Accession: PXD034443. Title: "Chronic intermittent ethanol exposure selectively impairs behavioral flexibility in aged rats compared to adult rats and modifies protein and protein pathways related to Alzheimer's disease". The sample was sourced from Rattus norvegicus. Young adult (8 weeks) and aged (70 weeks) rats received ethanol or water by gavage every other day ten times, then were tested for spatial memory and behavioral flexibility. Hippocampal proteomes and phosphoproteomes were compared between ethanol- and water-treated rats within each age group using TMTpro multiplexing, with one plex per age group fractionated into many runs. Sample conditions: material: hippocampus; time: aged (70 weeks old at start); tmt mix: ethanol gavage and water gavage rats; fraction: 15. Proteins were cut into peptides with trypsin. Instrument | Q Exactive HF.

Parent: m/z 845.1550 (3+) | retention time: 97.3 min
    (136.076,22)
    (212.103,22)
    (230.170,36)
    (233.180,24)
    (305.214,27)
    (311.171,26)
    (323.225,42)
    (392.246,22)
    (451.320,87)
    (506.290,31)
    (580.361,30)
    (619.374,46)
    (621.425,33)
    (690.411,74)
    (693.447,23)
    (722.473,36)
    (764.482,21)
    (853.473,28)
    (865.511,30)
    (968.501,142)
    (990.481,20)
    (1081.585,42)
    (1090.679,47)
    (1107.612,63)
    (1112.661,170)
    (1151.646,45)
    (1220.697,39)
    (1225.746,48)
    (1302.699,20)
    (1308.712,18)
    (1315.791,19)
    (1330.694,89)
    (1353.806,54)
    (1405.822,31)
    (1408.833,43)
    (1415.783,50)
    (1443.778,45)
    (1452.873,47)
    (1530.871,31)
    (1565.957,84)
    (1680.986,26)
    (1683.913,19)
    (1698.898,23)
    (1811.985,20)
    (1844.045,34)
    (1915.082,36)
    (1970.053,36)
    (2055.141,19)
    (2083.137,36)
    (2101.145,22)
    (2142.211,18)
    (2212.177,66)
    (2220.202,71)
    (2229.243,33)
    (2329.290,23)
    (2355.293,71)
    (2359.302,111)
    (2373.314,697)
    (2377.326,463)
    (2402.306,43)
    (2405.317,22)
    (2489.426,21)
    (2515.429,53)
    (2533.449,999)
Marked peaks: none
Interpretation: no reliable match
Measured neutral mass: 2532.443 Da